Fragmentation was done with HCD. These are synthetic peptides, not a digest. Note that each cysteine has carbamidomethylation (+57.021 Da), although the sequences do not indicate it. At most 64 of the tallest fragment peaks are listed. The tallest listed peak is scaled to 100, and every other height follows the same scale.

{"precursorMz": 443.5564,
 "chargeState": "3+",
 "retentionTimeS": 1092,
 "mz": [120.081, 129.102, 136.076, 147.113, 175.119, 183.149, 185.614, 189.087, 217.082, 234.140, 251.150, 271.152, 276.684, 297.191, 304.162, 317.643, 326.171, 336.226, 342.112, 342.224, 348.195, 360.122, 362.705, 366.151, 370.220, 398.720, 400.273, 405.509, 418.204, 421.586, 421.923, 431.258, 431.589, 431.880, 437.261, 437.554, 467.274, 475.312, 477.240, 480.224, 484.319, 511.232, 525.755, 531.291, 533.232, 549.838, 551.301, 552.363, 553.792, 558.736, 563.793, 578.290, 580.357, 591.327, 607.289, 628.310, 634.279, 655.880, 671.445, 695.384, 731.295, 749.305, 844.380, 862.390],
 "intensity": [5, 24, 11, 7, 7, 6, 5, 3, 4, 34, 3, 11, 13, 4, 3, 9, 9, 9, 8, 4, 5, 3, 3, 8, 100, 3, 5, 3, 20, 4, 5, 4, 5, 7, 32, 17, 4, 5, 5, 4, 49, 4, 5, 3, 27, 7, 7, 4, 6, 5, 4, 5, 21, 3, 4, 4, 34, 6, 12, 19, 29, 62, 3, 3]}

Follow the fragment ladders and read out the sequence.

Neutral precursor mass: 1327.647 Da, from m/z 443.5564 at charge 3+.

Stepping through the y ions from the C-terminus, beginning from water plus a proton (19.018):
y1 175.119: +156.101 = R
y2 304.162: +129.043 = E
y3 418.204: +114.042 = N
y4 533.232: +115.028 = D
y5 634.279: +101.047 = T
y6 749.305: +115.026 = D
y7 862.390: +113.085 = L/I
The whole peptide (MH+) lies 466.26 above the last y ion, matching residues left unassigned

The b ions, taken from the N-terminus, build up from a proton (1.007):
b2 271.152: +270.145 = possibly N + R (order not shown)
b3 370.220: +99.068 = V
b4 467.274: +97.054 = P
b5 580.357: +113.083 = L/I
b6 695.384: +115.027 = D

That gives [270.145 Da]VPLDTDNER; these steps do not settle the rest. I and L are not distinguished.

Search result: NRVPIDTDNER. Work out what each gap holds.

270.145: NR, 270.144 by calculation
Its calculated mass is 1327.648 Da, and the precursor gives 1327.647.

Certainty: confident
Explained peaks: y1 = 175.12, b3++ = 185.61, internal DT-CO = 189.09, internal DT = 217.08, b4++ = 234.14, b2 = 271.15, y2 = 304.16, y5++ = 317.64, internal PID = 326.17, a3 = 342.22, b6++ = 348.20, y6-H2O++ = 366.15, b3 = 370.22, b7++ = 398.72, y3 = 418.20, precursor-H2O+++ = 437.55, b4 = 467.27, y8++ = 480.22, y4 = 533.23, a5 = 552.36, b5 = 580.36, y5 = 634.28, b6 = 695.38, y6-H2O = 731.30, y6 = 749.31, y7-H2O = 844.38, y7 = 862.39